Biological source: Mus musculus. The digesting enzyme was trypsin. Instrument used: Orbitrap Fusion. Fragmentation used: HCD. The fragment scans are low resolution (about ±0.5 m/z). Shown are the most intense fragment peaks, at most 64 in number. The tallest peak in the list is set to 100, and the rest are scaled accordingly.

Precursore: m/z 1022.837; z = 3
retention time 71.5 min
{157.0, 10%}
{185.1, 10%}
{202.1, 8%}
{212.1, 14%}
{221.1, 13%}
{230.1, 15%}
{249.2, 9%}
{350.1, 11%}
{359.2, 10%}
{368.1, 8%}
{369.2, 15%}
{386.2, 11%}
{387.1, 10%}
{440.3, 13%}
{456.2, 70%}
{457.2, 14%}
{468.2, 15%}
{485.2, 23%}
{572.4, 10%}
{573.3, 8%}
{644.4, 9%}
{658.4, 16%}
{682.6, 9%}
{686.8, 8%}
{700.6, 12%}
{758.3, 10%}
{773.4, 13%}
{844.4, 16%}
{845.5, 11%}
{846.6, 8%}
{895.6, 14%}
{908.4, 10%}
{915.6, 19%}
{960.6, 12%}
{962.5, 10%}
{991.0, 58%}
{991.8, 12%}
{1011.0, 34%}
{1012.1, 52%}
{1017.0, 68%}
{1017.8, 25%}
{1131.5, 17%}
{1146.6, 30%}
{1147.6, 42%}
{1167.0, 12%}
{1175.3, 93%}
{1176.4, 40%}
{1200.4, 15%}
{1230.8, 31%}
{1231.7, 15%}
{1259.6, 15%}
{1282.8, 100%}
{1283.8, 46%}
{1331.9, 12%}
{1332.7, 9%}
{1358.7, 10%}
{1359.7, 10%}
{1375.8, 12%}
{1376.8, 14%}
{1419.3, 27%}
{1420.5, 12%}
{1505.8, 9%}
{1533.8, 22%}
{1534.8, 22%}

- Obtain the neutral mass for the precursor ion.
  Neutral mass = 3 × (m/z − 1.00728) = 3065.489 Da.

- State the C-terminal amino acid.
  R = arginine.

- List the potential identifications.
    QTSSVSQGPTAPLHGLFVQTDAADAMPPSR | 99%

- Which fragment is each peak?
  359.2 [y3+], 456.2 [y4+], 658.4 [y6+], 773.4 [y7+], 844.4 [y8+], 915.6 [y9+], 1131.5 [y11+], 1259.6 [y12+], 1358.7 [y13+], 1505.8 [y14+], 1012.1 [y19++], 1146.6 [y22++], 1175.3 [y23++], 1282.8 [y25++], 1375.8 [y27++], 1419.3 [y28++], 230.1 [b2+], 1147.6 [b23++], 212.1 [b2-H2O+], 386.2 [b4-H2O+], 485.2 [b5-H2O+], 758.3 [b8-NH3+], 895.6 [b18-H2O++], 202.1 [a2+], 1017.0 [parent-H2O+++], 457.2 [y4+ M+1], 845.5 [y8+ M+1], 1359.7 [y13+ M+1]

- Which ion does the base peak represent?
  The peak at m/z 1282.8 is y25++: the last 25 residues (SQGPTAPLHGLFVQTDAADAMPPSR), charge 2+.